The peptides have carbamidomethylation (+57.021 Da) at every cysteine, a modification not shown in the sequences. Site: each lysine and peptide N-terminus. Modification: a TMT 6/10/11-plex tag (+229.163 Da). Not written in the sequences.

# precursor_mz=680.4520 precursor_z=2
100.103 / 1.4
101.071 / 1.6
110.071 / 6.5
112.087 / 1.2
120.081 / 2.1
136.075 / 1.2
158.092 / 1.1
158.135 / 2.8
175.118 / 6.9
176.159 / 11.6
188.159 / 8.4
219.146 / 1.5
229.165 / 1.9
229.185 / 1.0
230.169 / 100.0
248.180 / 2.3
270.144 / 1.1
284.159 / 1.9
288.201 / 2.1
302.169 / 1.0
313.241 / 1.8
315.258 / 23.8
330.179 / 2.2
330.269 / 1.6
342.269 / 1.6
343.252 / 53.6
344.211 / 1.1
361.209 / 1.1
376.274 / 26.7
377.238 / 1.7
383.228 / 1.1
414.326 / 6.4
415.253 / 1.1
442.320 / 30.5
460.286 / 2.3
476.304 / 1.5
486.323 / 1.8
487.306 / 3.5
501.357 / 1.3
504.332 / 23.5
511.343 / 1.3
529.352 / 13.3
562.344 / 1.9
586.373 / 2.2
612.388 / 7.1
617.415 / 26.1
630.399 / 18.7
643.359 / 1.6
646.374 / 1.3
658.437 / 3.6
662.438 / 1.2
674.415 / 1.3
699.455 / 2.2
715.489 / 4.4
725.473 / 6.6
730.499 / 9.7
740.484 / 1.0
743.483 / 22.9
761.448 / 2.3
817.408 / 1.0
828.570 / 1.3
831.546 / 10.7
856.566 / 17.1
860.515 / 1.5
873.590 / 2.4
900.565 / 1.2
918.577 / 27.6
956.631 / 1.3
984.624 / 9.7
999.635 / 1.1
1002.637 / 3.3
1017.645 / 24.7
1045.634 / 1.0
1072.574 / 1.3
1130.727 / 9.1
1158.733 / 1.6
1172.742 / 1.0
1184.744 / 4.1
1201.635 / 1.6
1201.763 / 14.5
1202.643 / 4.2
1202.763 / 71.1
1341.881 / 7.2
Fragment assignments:
mz,ion
101.07,imm. Q
230.17,intact tag
284.16,internal-STI-H2O
302.17,internal-STI
315.26,a1
343.25,b1
376.27,y1
414.33,a2
415.25,internal-STIL
442.32,b2
486.32,y2-H2O
487.31,y2-NH3
501.36,a3
504.33,y2
511.34,b3-H2O
529.35,b3
612.39,b4-H2O
617.42,y3
630.40,b4
715.49,a5
725.47,b5-H2O
730.50,y4
743.48,b5
828.57,a6
831.55,y5
856.57,b6
900.57,y6-H2O
918.58,y6
956.63,a7
984.62,b7
999.64,y7-H2O
1017.65,y7
Best candidate: LVSTILQK [almost certain, 99%]
Modifications: only the fixed ones | Elemental formula: C57[13C]8H116N12[15N]2O16 | Precursor error: -0.6 ppm | Backbone bonds with an ion: 7 of 7 | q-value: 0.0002 | Protein: Purine nucleoside phosphorylase (NEMVEDRAFT_v1g207799, A7S700) | Precursor neutral mass: 1358.889 Da

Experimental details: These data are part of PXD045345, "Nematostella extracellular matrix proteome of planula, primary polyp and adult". The specimen is from Nematostella vectensis. Sample conditions: material: decellularized mesoglea (extracellular matrix). Proteolytic enzyme: trypsin. MS/MS acquired on Q Exactive.